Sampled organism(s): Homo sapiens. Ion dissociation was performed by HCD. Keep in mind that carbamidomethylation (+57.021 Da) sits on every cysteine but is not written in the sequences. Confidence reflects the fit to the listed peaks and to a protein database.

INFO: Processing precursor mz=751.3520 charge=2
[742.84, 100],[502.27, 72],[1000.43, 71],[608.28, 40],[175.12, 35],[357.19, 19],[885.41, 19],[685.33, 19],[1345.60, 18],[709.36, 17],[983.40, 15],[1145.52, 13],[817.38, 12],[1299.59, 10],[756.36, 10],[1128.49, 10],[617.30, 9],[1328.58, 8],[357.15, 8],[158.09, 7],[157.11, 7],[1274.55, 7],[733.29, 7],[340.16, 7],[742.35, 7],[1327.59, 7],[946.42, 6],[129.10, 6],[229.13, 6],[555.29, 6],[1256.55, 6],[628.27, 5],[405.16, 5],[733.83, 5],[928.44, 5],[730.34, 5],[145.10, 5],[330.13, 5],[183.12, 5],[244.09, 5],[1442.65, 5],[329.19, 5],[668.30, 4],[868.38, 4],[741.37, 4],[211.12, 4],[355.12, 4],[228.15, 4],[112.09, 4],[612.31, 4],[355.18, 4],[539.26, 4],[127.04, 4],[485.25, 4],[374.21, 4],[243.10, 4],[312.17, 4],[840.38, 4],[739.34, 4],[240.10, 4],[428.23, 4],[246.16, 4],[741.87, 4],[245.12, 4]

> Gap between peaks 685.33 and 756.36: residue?
The distance between the peaks is 71.03, which fits the residue mass of alanine (A), 71.04.

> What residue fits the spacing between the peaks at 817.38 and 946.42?
The observed gap, 129.04, agrees with the residue mass of glutamate (E), 129.04.

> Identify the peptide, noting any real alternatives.
RAEAQEAEDQQAR
Conf.: confident

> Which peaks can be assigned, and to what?
175.12 y1+ | 246.16 y2+ | 374.21 y3+ | 502.27 y4+ | 617.30 y5+ | 817.38 y7+ | 946.42 y8+ | 1145.52 y10+ | 1274.55 y11+ | 1345.60 y12+ | 228.15 b2+ | 357.19 b3+ | 428.23 b4+ | 685.33 b6+ | 756.36 b7+ | 885.41 b8+ | 1000.43 b9+ | 1128.49 b10+ | 1256.55 b11+ | 1327.59 b12+ | 157.11 y1-H2O+ | 158.09 y1-NH3+ | 229.13 y2-NH3+ | 485.25 y4-NH3+ | 211.12 b2-NH3+ | 340.16 b3-NH3+ | 539.26 b5-NH3+ | 668.30 b6-NH3+ | 739.34 b7-NH3+ | 868.38 b8-NH3+ | 983.40 b9-NH3+ | 329.19 a3+ | 1299.59 a12+ | 742.35 parent-H2O++ | 742.84 parent-NH3++ | 244.09 internal-DQ | 330.13 internal-EAE | 112.09 imm. R-NH3 | 1328.58 b12+ M+1

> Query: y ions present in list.
y1, y2, y3, y4, y5, y7, y8, y10, y11 and y12.

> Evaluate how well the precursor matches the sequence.
Calc. m/z 751.3531, error -1.5 ppm.